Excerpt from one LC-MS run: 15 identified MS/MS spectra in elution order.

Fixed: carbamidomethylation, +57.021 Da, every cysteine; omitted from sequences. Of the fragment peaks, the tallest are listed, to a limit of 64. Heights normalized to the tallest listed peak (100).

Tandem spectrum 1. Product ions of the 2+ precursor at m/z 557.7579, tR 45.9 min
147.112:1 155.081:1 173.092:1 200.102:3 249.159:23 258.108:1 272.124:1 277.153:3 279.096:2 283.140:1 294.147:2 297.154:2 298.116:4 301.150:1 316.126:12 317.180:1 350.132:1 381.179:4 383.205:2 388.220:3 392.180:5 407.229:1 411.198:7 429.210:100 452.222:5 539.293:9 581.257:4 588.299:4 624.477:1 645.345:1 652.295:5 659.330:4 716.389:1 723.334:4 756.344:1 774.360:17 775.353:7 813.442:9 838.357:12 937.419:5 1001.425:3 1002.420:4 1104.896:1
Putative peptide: IYDAAEASM[Oxidation]K
Estimated confidence: secure, 99%
Modifications: oxidation on M9
Precursor error: +0.0 ppm
Protein's organism: Bdellovibrio bacteriovorus
Annotated peaks: y1 = 147.11 | a2 = 249.16 | int DAA = 258.11 | int AAE = 272.12 | b2 = 277.15 | y2 = 294.15 | y3-64 = 317.18 | int YDA = 350.13 | y3 = 381.18 | y4-64 = 388.22 | b3 = 392.18 | y5 = 581.26 | y6-64 = 588.30 | y6 = 652.30 | y7-64 = 659.33 | y7 = 723.33 | y8-64 = 774.36 | y8 = 838.36 | y9-64 = 937.42 | y9 = 1001.43 | y9 isotope = 1002.42

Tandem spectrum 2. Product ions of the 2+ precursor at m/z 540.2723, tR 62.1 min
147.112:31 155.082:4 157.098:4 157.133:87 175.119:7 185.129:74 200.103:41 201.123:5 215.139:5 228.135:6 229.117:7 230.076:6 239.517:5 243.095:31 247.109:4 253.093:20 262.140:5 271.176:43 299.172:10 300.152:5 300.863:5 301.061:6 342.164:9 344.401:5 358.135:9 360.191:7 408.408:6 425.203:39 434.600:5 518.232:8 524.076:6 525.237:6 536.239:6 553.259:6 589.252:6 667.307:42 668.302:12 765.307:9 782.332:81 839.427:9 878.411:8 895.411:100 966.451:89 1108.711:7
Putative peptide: IALDNQYDK
Estimated confidence: secure, 99%
Modifications: none
Precursor error: +0.5 ppm
Protein's organism: Bdellovibrio bacteriovorus
Annotated peaks: y1 = 147.11 | a2 = 157.13 | b2 = 185.13 | int LD-28 = 201.12 | int LD = 229.12 | int DN = 230.08 | y2 = 262.14 | int DNQ = 358.14 | y3 = 425.20 | y4-17 = 536.24 | y4 = 553.26 | y5 = 667.31 | y6-17 = 765.31 | y6 = 782.33 | y7 = 895.41 | y8 = 966.45

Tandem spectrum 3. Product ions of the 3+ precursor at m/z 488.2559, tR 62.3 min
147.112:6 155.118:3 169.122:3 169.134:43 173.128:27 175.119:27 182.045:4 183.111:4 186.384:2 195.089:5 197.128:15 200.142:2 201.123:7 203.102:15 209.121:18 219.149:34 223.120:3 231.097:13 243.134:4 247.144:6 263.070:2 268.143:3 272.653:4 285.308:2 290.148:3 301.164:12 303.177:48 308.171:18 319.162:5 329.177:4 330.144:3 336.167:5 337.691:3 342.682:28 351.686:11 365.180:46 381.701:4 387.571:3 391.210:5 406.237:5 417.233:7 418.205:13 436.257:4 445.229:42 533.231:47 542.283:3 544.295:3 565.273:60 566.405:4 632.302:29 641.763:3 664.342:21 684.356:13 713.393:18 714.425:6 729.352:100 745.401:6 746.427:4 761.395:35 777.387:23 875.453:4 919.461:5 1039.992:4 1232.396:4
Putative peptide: HGIHVGTPVFDGAR
Estimated confidence: secure, 99%
Modifications: none
Precursor error: -1.2 ppm
Protein's organism: Bdellovibrio bacteriovorus
Annotated peaks: y1 = 175.12 | b2 = 195.09 | b4(2+) = 223.12 | b5(2+) = 272.65 | b6(2+) = 301.16 | y3 = 303.18 | b3 = 308.17 | b7-18(2+) = 342.68 | b7(2+) = 351.69 | b8-18(2+) = 391.21 | a4 = 417.23 | y4 = 418.21 | b4 = 445.23 | b5 = 544.30 | y5 = 565.27 | y6 = 664.34 | b7-18 = 684.36 | y7 = 761.40 | y9 = 919.46

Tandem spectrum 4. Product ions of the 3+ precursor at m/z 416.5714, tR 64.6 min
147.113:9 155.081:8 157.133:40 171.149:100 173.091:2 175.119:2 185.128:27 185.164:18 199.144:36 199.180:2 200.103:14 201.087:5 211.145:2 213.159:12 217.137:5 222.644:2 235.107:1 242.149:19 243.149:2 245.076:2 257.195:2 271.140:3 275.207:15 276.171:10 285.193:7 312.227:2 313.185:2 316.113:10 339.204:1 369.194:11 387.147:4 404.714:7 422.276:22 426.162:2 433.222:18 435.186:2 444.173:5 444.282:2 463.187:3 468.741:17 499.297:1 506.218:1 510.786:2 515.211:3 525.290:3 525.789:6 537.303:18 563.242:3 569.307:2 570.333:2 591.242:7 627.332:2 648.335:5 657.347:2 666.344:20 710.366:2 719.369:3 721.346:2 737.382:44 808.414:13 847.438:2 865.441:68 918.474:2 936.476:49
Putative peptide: VVLAGAAEDFKK
Estimated confidence: secure, 99%
Modifications: none
Precursor error: +0.2 ppm
Protein's organism: Bdellovibrio bacteriovorus
Annotated peaks: y1 = 147.11 | int LA-28 = 157.13 | a2 = 171.15 | int AE-28 = 173.09 | int LA = 185.13 | int VL-28 = 185.16 | b2 = 199.14 | int AGA = 200.10 | int AE = 201.09 | int VL = 213.16 | int LAG = 242.15 | int ED = 245.08 | y2-18 = 257.20 | int AGAA = 271.14 | y2 = 275.21 | int FK = 276.17 | b3 = 312.23 | int LAGA = 313.19 | int AED = 316.11 | y6(2+) = 369.19 | int AAED = 387.15 | y7(2+) = 404.71 | y3 = 422.28 | y8(2+) = 433.22 | y9(2+) = 468.74 | y4 = 537.30 | y5-18 = 648.34 | y5 = 666.34 | y6-18 = 719.37 | y6 = 737.38 | y7 = 808.41 | y8 = 865.44 | y9-18 = 918.47 | y9 = 936.48

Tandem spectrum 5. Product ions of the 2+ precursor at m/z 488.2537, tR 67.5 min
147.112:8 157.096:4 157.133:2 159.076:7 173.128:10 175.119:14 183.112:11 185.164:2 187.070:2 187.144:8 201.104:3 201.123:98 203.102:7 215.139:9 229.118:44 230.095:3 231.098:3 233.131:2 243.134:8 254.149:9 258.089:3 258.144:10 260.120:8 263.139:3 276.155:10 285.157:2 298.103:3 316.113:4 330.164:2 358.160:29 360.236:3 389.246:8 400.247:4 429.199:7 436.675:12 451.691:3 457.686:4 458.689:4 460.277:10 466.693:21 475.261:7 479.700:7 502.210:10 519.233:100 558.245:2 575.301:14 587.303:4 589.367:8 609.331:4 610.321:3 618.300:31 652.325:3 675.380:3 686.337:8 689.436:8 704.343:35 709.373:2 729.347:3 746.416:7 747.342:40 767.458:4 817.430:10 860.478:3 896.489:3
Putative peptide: TIDADLAEK
Estimated confidence: probable, 90%
Modifications: none
Precursor error: +0.8 ppm
Protein's organism: Bdellovibrio bacteriovorus
Annotated peaks: y1 = 147.11 | a2 = 187.14 | b2 = 215.14 | y2-18 = 258.14 | y2 = 276.16 | b3 = 330.16 | y4 = 460.28 | y5 = 575.30

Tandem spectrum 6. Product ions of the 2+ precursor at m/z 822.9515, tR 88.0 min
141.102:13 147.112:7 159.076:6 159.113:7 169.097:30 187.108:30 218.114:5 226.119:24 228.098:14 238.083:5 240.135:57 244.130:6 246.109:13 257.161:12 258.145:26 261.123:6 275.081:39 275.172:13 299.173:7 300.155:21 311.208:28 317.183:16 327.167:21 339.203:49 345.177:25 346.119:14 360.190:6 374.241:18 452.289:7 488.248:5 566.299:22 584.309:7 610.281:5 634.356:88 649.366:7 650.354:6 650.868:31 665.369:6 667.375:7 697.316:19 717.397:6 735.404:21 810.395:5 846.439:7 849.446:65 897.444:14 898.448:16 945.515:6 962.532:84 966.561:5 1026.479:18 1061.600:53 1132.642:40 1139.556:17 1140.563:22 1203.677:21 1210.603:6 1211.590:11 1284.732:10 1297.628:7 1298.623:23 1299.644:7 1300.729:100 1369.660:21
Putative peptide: VSGTPAAVINTPYVQK
Estimated confidence: secure, 99%
Modifications: none
Precursor error: +0.1 ppm
Annotated peaks: y1 = 147.11 | int GT = 159.08 | a2 = 159.11 | b2-18 = 169.10 | b2 = 187.11 | b3-18 = 226.12 | int SGT-18 = 228.10 | int PAA = 240.14 | b3 = 244.13 | int SGT = 246.11 | y2-18 = 257.16 | y2-17 = 258.15 | int PY = 261.12 | y2 = 275.17 | a4 = 317.18 | b4-18 = 327.17 | int PAAV = 339.20 | b4 = 345.18 | int PYV = 360.19 | y3 = 374.24 | int PAAVI = 452.29 | int PYVQ = 488.25 | b7-18 = 566.30 | b7 = 584.31 | y5 = 634.36 | y12(2+) = 650.87 | b8-18 = 665.37 | y6-18 = 717.40 | y6 = 735.40 | y7 = 849.45 | y8 = 962.53 | y9 = 1061.60 | y10 = 1132.64 | y11 = 1203.68 | y12 = 1300.73

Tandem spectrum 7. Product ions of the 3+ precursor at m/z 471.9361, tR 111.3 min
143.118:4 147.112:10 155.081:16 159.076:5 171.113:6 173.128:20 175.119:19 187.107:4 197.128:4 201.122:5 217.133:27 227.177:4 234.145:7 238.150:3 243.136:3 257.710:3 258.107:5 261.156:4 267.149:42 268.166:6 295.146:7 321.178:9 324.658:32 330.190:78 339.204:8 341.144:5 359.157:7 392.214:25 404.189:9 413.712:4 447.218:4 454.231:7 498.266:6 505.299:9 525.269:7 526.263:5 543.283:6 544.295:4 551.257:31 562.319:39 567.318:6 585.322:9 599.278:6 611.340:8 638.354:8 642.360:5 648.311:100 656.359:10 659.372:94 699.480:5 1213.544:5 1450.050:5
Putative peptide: TGAELLAVPGIASSK
Estimated confidence: secure, 99%
Modifications: none
Precursor error: -0.7 ppm
Protein's organism: Bdellovibrio bacteriovorus
Annotated peaks: int AV-28 = 143.12 | y1 = 147.11 | int PG = 155.08 | b2 = 159.08 | int AV = 171.11 | int VP = 197.13 | int LL = 227.18 | y2 = 234.15 | int GAE = 258.11 | int AVP = 268.17 | y3 = 321.18 | y7(2+) = 330.19 | int PGIA = 339.20 | b4-18 = 341.14 | b4 = 359.16 | y4 = 392.21 | b5-18 = 454.23 | y5 = 505.30 | y6 = 562.32 | b6-18 = 567.32 | b6 = 585.32 | b7-18 = 638.35 | b7 = 656.36 | y7 = 659.37

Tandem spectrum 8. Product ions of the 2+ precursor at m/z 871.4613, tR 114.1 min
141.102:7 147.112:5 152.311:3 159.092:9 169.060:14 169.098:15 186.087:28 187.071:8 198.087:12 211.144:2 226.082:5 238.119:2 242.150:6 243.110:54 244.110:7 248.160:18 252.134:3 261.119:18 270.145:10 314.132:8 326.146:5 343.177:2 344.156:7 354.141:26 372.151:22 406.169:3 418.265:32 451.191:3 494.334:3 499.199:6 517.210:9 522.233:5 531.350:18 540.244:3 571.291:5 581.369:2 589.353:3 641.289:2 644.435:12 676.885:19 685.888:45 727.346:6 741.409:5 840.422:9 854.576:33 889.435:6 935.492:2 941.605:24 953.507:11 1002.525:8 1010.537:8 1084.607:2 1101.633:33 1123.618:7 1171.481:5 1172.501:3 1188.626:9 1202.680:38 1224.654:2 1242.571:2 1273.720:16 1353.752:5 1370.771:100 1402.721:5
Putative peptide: EGGQPATCSPLLLGITK
Estimated confidence: secure, 99%
Modifications: only the fixed ones
Precursor error: +0.0 ppm
Protein's organism: Bdellovibrio bacteriovorus
Annotated peaks: int PA-28 = 141.10 | y1 = 147.11 | b2-18 = 169.06 | int PA = 169.10 | int GQ = 186.09 | b2 = 187.07 | int PL = 211.14 | b3-18 = 226.08 | int GGQ = 243.11 | y2 = 248.16 | int PAT-18 = 252.13 | int PAT = 270.15 | a4 = 344.16 | b4-18 = 354.14 | b4 = 372.15 | y4 = 418.27 | b5-18 = 451.19 | int PLLLG = 494.33 | int PATCS = 517.21 | b6-18 = 522.23 | y5 = 531.35 | b6 = 540.24 | b7 = 641.29 | y6 = 644.44 | y13-18(2+) = 676.89 | y13(2+) = 685.89 | y14-17(2+) = 741.41 | y8 = 854.58 | y9 = 941.61 | y10-17 = 1084.61 | y10 = 1101.63 | y11 = 1202.68 | y12 = 1273.72 | y13-17 = 1353.75 | y13 = 1370.77

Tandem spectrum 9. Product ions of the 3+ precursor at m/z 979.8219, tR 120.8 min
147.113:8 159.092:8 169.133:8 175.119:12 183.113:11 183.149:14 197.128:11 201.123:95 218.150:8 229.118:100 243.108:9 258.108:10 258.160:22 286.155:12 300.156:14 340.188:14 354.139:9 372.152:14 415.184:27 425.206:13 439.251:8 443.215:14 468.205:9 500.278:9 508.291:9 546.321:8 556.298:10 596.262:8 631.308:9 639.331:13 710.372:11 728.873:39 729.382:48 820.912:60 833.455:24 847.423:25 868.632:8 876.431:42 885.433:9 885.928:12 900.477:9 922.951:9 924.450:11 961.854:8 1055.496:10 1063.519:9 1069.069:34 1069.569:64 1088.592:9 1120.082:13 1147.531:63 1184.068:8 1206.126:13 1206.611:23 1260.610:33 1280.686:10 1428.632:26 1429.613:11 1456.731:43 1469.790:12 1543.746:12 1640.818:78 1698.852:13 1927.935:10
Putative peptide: EVVDLQENQIEPSPVLGNEHAMSFVR
Estimated confidence: secure, 99%
Modifications: none
Precursor error: +3.4 ppm
Protein's organism: Bdellovibrio bacteriovorus
Annotated peaks: int PV-28 = 169.13 | y1 = 175.12 | int PV = 197.13 | a2 = 201.12 | b2 = 229.12 | int NQ = 243.11 | int QE = 258.11 | int IEP = 340.19 | int QEN-18 = 354.14 | int QEN = 372.15 | b4-18 = 425.21 | b4 = 443.22 | y4 = 508.29 | b5 = 556.30 | y5 = 639.33 | y6 = 710.37 | y13(2+) = 728.87 | y15(2+) = 820.91 | y7 = 847.42 | y16-18(2+) = 876.43 | y16(2+) = 885.43 | y16(2+) isotope = 885.93 | b9 = 1055.50 | y10 = 1147.53 | y11 = 1260.61 | y13 = 1456.73 | y14 = 1543.75 | y15 = 1640.82

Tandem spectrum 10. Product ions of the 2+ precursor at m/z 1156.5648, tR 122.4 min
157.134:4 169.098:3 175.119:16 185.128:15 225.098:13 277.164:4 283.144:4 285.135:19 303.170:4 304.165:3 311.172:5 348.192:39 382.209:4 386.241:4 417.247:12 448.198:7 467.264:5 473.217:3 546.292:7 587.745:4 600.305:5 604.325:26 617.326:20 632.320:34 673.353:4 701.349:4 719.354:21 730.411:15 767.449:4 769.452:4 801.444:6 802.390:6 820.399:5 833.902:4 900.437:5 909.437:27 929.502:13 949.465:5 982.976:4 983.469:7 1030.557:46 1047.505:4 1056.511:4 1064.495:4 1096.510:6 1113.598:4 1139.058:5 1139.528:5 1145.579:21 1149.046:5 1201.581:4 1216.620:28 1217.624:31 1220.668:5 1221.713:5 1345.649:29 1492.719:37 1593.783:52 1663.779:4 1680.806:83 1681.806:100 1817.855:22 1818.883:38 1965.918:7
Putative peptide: AIYFHSTFEADTQAIAELER
Estimated confidence: secure, 99%
Modifications: none
Precursor error: +1.3 ppm
Protein's organism: Bdellovibrio bacteriovorus
Annotated peaks: a2 = 157.13 | y1 = 175.12 | b2 = 185.13 | int HS = 225.10 | int FH = 285.14 | y2 = 304.17 | b3 = 348.19 | y3 = 417.25 | int YFH = 448.20 | int FHST = 473.22 | y4 = 546.29 | y5-17 = 600.31 | a5 = 604.33 | y5 = 617.33 | b5 = 632.32 | b6-18 = 701.35 | b6 = 719.35 | y6 = 730.41 | y7 = 801.44 | b7-18 = 802.39 | b7 = 820.40 | y16-18(2+) = 900.44 | y16(2+) = 909.44 | y8 = 929.50 | b8-18 = 949.47 | y17(2+) = 982.98 | y17(2+) isotope = 983.47 | y9 = 1030.56 | y18(2+) = 1064.50 | b9 = 1096.51 | y10 = 1145.58 | y11 = 1216.62 | y11 isotope = 1217.62 | y12 = 1345.65 | y13 = 1492.72 | y14 = 1593.78 | y15-17 = 1663.78 | y15 = 1680.81 | y15 isotope = 1681.81 | y16 = 1817.86

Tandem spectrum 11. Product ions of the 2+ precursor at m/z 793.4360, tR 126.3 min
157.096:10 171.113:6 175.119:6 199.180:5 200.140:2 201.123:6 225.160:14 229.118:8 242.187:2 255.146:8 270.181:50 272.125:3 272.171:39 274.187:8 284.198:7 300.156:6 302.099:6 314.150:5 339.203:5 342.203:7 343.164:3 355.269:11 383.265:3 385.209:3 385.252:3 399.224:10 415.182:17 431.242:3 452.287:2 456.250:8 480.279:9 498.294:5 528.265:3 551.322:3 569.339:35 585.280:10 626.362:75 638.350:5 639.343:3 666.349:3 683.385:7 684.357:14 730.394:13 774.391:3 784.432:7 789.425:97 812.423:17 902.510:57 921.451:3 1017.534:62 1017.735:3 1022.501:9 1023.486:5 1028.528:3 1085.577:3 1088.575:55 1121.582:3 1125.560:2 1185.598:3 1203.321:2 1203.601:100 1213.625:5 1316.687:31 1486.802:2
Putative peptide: VGLLDADIYGPSIPR
Estimated confidence: secure, 99%
Modifications: none
Precursor error: +4.0 ppm
Annotated peaks: b2 = 157.10 | int GL = 171.11 | y1 = 175.12 | int SI = 201.12 | int LD = 229.12 | a3 = 242.19 | y2-17 = 255.15 | b3 = 270.18 | y2 = 272.17 | int GLL = 284.20 | int LDA = 300.16 | int DAD = 302.10 | int LLD = 342.20 | a4 = 355.27 | b4 = 383.27 | y3 = 385.25 | int GLLD = 399.22 | int LDAD = 415.18 | b5-18 = 480.28 | b5 = 498.29 | b6-18 = 551.32 | y6 = 626.36 | b7-18 = 666.35 | b7 = 684.36 | prec-18(2+) = 784.43 | y7 = 789.43 | y8 = 902.51 | b10 = 1017.53 | y10 = 1088.58 | y11-18 = 1185.60 | y11 = 1203.60 | y12 = 1316.69 | y14 = 1486.80

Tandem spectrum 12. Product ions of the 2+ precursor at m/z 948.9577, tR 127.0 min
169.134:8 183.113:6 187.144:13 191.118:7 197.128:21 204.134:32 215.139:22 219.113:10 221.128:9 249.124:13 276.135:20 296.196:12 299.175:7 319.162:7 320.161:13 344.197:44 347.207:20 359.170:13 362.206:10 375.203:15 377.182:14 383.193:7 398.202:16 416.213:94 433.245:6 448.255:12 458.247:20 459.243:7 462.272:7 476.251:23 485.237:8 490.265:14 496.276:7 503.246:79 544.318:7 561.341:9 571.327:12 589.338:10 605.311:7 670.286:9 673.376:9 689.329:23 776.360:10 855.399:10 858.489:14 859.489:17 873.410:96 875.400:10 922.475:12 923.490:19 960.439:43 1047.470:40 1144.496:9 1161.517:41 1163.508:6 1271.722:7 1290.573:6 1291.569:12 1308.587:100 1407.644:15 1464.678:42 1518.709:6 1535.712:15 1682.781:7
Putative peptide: ITFAGVFNSSPSWSPDGK
Estimated confidence: secure, 99%
Modifications: none
Precursor error: -2.4 ppm
Protein's organism: Bdellovibrio bacteriovorus
Annotated peaks: a2 = 187.14 | int FA-28 = 191.12 | b2-18 = 197.13 | y2 = 204.13 | b2 = 215.14 | int FA = 219.11 | int TF-28 = 221.13 | int TF = 249.12 | int FAG = 276.14 | y3 = 319.16 | int TFA = 320.16 | b3-18 = 344.20 | b3 = 362.21 | int FAGV = 375.20 | int TFAG = 377.18 | y4-18 = 398.20 | y4 = 416.21 | b4 = 433.25 | a5 = 462.27 | y5-18 = 485.24 | b5 = 490.27 | y5 = 503.25 | a6 = 561.34 | b6-18 = 571.33 | b6 = 589.34 | int PSWSPD = 670.29 | y6 = 689.33 | y7 = 776.36 | y8-18 = 855.40 | y8 = 873.41 | y9 = 960.44 | y10 = 1047.47 | y11-17 = 1144.50 | y11 = 1161.52 | y12-18 = 1290.57 | y12-17 = 1291.57 | y12 = 1308.59 | y13 = 1407.64 | y14 = 1464.68 | y15 = 1535.71 | y16 = 1682.78

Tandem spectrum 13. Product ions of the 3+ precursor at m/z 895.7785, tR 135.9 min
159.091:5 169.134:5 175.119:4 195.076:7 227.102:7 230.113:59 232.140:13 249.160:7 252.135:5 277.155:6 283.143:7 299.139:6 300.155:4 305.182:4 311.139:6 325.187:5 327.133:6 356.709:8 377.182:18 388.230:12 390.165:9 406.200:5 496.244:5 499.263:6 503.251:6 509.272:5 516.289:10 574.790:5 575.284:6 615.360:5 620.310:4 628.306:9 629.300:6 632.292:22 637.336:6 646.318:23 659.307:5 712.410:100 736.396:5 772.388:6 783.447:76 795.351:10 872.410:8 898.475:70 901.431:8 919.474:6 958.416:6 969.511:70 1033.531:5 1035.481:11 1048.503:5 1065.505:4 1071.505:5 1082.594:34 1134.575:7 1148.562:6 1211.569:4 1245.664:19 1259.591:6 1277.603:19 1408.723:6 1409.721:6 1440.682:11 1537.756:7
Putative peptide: TQFPTAPEYLEYYLADAPVQGVGR
Estimated confidence: secure, 99%
Modifications: none
Precursor error: +0.5 ppm
Protein's organism: Bdellovibrio bacteriovorus
Annotated peaks: y1 = 175.12 | int PE = 227.10 | b2 = 230.11 | y2 = 232.14 | int YL-28 = 249.16 | int YL = 277.16 | int YY-28 = 299.14 | int LAD = 300.16 | int PVQ = 325.19 | int YY = 327.13 | y7(2+) = 356.71 | b3 = 377.18 | y4 = 388.23 | int PEY = 390.17 | int EYL = 406.20 | int PTAPE = 496.24 | y5-17 = 499.26 | int PEYL = 503.25 | y5 = 516.29 | b5 = 575.28 | y6 = 615.36 | b6-18 = 628.31 | int PEYLE = 632.29 | b6 = 646.32 | int PTAPEY = 659.31 | y7 = 712.41 | y8 = 783.45 | int PEYLEY = 795.35 | b8 = 872.41 | y9 = 898.48 | y10 = 969.51 | b9 = 1035.48 | y11 = 1082.59 | b10 = 1148.56 | y12 = 1245.66 | b11-18 = 1259.59 | b11 = 1277.60 | y13 = 1408.72 | y13 isotope = 1409.72 | y14 = 1537.76

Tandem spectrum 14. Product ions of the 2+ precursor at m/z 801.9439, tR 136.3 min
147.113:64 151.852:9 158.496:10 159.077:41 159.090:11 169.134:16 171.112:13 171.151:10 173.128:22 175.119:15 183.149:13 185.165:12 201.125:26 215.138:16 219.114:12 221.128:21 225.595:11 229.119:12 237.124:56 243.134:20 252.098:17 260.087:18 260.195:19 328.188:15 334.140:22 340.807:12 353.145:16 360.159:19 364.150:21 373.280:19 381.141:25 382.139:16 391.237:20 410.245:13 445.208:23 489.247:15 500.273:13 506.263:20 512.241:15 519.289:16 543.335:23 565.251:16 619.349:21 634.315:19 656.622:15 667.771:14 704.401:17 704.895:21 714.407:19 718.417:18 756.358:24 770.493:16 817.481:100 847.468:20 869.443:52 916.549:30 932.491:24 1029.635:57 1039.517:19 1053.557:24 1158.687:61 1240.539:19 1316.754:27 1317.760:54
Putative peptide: SAQGTELVVVLDMLK
Estimated confidence: secure, 99%
Modifications: none
Precursor error: +2.1 ppm
Protein's organism: Bdellovibrio bacteriovorus
Annotated peaks: y1 = 147.11 | b2 = 159.08 | y2 = 260.20 | int VLD = 328.19 | int LDM = 360.16 | y3 = 391.24 | b5 = 445.21 | y4-17 = 489.25 | y4 = 506.26 | y5 = 619.35 | y13-17(2+) = 714.41 | y6 = 718.42 | y7 = 817.48 | y8 = 916.55 | y9 = 1029.64 | y10 = 1158.69 | y12 = 1316.75

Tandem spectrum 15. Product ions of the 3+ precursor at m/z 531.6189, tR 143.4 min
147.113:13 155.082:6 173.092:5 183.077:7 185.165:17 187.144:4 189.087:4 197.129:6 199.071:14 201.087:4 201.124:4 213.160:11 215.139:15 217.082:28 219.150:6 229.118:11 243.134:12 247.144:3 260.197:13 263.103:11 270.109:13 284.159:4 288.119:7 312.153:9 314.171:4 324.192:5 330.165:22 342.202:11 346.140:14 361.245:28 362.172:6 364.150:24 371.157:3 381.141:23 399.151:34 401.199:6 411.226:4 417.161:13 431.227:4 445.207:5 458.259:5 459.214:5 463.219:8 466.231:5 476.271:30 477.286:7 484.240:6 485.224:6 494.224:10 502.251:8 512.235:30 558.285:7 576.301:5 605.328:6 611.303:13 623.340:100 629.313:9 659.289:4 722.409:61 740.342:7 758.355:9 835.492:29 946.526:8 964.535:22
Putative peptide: EASELVELVFDTLK
Estimated confidence: secure, 99%
Modifications: none
Precursor error: +0.2 ppm
Protein's organism: Bdellovibrio bacteriovorus
Annotated peaks: y1 = 147.11 | a2 = 173.09 | b2-18 = 183.08 | int LV-28 = 185.17 | int TL-28 = 187.14 | int SE-28 = 189.09 | int TL-18 = 197.13 | int SE-18 = 199.07 | b2 = 201.09 | int VE-28 = 201.12 | int LV = 213.16 | int TL = 215.14 | int SE = 217.08 | int VF-28 = 219.15 | int VE = 229.12 | int EL = 243.13 | int VF = 247.14 | y2 = 260.20 | int FD = 263.10 | b3-18 = 270.11 | b3 = 288.12 | int SEL-18 = 312.15 | int ELV-18 = 324.19 | int SEL = 330.17 | int ELV = 342.20 | int FDT-18 = 346.14 | y3 = 361.25 | int VFD = 362.17 | int FDT = 364.15 | b4-18 = 399.15 | b4 = 417.16 | y4-18 = 458.26 | int VFDT = 463.22 | y4 = 476.27 | b5-18 = 512.24 | y5-18 = 605.33 | b6-18 = 611.30 | y5 = 623.34 | b6 = 629.31 | y6 = 722.41 | b7-18 = 740.34 | b7 = 758.36 | y7 = 835.49 | y8-18 = 946.53 | y8 = 964.54

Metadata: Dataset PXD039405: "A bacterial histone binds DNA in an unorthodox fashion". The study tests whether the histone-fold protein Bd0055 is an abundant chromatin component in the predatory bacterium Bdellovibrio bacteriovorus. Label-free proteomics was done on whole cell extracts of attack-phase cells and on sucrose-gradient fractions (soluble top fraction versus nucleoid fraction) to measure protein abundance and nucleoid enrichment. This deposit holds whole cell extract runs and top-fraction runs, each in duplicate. The sample: organism: Bdellovibrio bacteriovorus; material: cells; extract: whole cell extract; method: Q Exactive, HCD, 120 min gradient. Protein cleavage by trypsin. MS/MS fragmentation: HCD.